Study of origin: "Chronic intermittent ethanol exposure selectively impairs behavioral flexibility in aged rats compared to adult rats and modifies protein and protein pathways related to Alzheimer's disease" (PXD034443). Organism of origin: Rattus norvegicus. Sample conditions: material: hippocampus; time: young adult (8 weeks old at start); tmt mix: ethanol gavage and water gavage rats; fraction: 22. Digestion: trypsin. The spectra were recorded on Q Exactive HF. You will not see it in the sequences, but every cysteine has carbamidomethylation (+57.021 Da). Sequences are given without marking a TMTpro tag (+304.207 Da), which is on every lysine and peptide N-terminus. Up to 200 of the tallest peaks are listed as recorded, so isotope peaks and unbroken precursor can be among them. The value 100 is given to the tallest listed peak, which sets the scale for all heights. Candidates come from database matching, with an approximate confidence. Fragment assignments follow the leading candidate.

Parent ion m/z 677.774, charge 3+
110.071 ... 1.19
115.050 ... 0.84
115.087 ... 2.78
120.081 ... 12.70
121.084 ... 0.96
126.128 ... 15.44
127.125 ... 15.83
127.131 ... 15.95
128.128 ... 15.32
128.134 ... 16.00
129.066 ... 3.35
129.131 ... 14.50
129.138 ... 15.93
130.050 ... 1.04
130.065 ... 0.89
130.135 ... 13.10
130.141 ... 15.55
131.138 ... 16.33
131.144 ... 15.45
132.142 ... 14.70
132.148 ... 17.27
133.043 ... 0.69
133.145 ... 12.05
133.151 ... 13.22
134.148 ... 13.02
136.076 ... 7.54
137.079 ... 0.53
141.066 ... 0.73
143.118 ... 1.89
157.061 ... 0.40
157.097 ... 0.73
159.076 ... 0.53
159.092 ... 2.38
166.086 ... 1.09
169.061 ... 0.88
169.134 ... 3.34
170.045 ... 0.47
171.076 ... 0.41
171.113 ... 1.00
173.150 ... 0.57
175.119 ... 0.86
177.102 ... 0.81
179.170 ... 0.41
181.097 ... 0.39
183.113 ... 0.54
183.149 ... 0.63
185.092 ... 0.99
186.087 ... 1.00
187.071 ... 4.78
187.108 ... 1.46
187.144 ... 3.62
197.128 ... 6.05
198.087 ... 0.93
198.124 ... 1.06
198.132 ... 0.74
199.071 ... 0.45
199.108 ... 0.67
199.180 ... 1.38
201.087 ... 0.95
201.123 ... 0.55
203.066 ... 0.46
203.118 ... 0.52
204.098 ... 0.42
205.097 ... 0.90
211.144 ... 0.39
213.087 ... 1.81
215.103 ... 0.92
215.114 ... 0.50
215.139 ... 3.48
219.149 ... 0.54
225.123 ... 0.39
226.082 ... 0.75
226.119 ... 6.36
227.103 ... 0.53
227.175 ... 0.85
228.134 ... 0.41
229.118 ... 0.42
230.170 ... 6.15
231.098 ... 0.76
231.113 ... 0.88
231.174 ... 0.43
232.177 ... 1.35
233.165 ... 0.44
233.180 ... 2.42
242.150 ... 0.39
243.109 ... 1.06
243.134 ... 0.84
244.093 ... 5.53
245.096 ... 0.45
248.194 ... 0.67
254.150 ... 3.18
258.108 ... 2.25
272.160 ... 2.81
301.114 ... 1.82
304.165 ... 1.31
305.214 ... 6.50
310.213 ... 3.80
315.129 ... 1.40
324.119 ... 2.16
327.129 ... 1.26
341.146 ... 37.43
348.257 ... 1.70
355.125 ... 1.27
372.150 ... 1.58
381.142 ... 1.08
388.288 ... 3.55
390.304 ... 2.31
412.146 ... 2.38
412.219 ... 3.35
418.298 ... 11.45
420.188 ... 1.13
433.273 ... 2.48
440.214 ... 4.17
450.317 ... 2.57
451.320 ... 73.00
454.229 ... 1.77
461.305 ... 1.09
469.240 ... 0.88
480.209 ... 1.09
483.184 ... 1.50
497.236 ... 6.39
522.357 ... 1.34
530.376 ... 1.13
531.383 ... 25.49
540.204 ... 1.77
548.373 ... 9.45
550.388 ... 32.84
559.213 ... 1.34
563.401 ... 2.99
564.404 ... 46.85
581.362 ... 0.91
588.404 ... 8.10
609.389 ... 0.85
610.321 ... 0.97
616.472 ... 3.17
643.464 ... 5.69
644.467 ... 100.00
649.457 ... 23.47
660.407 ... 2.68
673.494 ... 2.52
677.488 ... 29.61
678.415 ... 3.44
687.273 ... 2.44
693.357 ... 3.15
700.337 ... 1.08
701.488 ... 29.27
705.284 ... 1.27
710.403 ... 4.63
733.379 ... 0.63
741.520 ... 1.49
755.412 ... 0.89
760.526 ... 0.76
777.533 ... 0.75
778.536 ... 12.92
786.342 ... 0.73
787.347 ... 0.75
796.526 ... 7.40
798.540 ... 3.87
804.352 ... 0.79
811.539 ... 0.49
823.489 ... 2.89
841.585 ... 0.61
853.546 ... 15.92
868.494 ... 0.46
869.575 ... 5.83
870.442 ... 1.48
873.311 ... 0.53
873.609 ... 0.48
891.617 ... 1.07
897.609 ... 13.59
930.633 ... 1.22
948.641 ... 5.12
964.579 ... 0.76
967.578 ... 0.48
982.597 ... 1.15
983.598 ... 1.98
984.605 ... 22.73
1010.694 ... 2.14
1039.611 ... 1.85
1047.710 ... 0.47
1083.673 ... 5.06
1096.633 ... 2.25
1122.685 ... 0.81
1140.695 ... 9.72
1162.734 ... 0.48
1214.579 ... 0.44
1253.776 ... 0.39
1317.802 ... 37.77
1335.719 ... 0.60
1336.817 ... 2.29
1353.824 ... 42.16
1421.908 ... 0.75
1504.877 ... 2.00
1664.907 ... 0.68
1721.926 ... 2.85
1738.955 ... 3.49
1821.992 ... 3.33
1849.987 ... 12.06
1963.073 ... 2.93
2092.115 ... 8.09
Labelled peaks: {"451.320": "y1", "564.404": "y2", "778.536": "y4", "891.617": "y5", "948.641": "y6", "1047.710": "y7", "1162.734": "y8", "418.298": "b1", "531.383": "b2", "644.467": "b3", "741.520": "b4", "869.575": "b5", "984.605": "b6", "1083.673": "b7", "1140.695": "b8", "1253.776": "b9", "760.526": "y4-H2O", "873.609": "y5-H2O", "930.633": "y6-H2O", "967.578": "b6-NH3", "1122.685": "b8-H2O", "1336.817": "b10-H2O", "390.304": "a1", "616.472": "a3", "841.585": "a5", "143.118": "int. GL-CO", "157.097": "int. VG", "171.113": "int. GL", "183.149": "int. IP-CO", "187.108": "int. DV-CO", "187.144": "int. LT-CO", "197.128": "int. LT-H2O", "198.124": "int. PQ-CO", "199.180": "int. II-CO", "211.144": "int. IP", "215.103": "int. DV", "215.139": "int. LT", "226.119": "int. PQ", "227.175": "int. II", "244.093": "int. QD", "254.150": "int. GLT-H2O", "272.160": "int. GLT", "341.146": "int. PQD", "440.214": "int. PQDV", "454.229": "int. IPQD", "497.236": "int. PQDVG", "610.321": "int. PQDVGL", "305.214": "tag ion", "126.128": "reporter ion", "127.125": "reporter ion", "127.131": "reporter ion", "128.128": "reporter ion", "128.134": "reporter ion", "129.131": "reporter ion", "129.138": "reporter ion", "130.135": "reporter ion", "130.141": "reporter ion", "131.138": "reporter ion", "131.144": "reporter ion", "132.142": "reporter ion", "132.148": "reporter ion", "133.145": "reporter ion", "133.151": "reporter ion", "134.148": "reporter ion", "198.132": "int. LT-H2O 13C", "245.096": "int. QD 13C"}
Leading candidate: IIIPQDVGLTILK
Posterior probability: 0.99
Modified residues: only the fixed ones
Molecular formula: C83[13C]14H169N17[15N]4O24
Bond coverage: 11 of 12
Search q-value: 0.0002
From protein: Heat shock 70 kDa protein 12A (Hspa12a, A0A8I6A691)
Residues: 520-532
Protein's organism: Rattus norvegicus
Order taken from the database: T10-I11